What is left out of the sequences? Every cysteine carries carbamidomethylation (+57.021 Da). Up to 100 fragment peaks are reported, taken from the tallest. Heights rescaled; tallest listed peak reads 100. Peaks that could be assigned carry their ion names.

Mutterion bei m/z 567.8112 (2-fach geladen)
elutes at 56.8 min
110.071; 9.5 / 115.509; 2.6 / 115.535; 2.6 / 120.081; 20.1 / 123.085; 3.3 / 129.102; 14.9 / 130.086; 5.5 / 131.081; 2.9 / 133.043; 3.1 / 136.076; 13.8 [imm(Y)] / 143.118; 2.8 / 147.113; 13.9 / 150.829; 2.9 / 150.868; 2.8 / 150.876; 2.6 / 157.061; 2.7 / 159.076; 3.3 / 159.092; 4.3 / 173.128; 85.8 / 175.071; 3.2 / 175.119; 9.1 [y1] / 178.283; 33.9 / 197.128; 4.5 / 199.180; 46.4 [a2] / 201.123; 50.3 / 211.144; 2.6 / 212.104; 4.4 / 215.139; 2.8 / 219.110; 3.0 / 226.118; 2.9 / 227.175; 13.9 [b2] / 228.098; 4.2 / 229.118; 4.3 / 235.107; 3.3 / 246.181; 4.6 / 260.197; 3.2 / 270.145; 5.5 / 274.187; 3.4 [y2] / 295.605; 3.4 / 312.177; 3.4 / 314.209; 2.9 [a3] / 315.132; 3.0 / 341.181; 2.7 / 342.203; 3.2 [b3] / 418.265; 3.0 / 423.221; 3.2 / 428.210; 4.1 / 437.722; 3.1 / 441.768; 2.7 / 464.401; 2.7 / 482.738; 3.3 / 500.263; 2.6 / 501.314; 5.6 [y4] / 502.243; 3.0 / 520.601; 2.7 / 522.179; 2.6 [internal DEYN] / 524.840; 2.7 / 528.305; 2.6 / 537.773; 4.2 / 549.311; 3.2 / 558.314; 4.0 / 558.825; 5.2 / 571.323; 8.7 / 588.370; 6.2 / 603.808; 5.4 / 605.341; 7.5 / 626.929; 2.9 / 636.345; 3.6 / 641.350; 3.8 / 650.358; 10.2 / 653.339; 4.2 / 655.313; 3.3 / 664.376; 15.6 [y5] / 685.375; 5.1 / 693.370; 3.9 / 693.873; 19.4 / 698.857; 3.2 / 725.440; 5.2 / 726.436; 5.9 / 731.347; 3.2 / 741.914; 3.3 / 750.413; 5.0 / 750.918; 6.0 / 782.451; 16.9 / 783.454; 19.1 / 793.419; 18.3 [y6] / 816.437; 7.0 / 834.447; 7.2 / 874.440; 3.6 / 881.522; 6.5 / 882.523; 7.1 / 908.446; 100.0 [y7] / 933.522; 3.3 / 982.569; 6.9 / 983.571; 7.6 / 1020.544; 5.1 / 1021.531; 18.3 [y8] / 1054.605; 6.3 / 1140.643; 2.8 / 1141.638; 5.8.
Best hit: LLDEYNLVR
Reliability: secure, 99%
Modifications: none; Monoisotopic mass: 1133.6081 Da; Share of listed intensity explained: 30%; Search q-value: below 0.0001

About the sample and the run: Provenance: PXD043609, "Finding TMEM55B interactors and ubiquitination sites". Species of origin: Homo sapiens. Experimental condition: strain: U2OS; material: cells; genotype: overexpression of TMEM55B-GFP; extract: GFP immunoprecipitation, gel bands. The peptides result from digestion with trypsin. Spectra from Orbitrap Fusion Lumos, fragmentation method HCD.